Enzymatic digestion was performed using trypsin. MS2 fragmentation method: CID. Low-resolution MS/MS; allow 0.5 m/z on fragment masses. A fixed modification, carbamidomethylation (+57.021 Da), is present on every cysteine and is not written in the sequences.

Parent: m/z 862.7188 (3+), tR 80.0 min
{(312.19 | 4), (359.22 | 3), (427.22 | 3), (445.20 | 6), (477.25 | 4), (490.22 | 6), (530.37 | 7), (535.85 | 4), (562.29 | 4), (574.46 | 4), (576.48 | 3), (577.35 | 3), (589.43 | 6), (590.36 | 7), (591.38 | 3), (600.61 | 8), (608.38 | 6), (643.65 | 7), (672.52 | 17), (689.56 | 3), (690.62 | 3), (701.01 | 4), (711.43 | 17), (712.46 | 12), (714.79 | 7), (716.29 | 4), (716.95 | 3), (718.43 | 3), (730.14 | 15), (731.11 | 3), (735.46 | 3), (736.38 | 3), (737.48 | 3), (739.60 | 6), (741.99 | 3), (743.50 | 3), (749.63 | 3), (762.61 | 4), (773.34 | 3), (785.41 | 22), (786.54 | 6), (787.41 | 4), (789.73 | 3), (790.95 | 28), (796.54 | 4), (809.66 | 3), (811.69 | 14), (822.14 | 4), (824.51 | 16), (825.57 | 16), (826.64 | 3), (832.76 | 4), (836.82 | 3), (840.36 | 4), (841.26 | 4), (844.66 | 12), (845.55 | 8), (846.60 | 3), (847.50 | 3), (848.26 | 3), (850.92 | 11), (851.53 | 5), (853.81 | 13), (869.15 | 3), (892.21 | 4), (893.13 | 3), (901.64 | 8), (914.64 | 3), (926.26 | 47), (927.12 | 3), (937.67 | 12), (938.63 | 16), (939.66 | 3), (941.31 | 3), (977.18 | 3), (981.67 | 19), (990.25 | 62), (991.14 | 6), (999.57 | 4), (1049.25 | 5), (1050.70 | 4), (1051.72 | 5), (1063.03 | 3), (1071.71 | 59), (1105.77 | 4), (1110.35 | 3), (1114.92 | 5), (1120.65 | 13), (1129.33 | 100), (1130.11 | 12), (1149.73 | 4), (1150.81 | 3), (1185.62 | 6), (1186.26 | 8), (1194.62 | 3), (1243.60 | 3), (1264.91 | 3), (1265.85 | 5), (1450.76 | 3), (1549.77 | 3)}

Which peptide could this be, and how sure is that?
DTIDYQDNYDGSEREPVVMPSR - 99%

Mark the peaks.
b3-H2O	312.19
y3	359.22
b4-H2O	427.22
b4	445.20
y4	490.22
y5	589.43
b5	608.38
y12++	672.52
y13++	730.14
b6	736.38
y7	785.41
y7 isotope	786.54
y20+++	790.95
y14++	811.69
y21+++	824.51
b14++	836.82
b15++	901.64
y16++	926.26
y17++	990.25
b17++	999.57
y18++	1071.71
y19++	1129.33
y20++	1185.62
b10	1243.60

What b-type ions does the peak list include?
b4, b5, b6, b10, b14, b15 and b17.

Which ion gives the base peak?
Ion y19++ is the peak at m/z 1129.33: the last 19 residues (DYQDNYDGSEREPVVMPSR), charge 2+.

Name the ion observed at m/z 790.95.
m/z 790.95: y20+++, the last 20 residues (IDYQDNYDGSEREPVVMPSR), charge 3+.

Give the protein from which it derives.
DNA gyrase subunit A (gyrA, P05653), residues 142 to 163.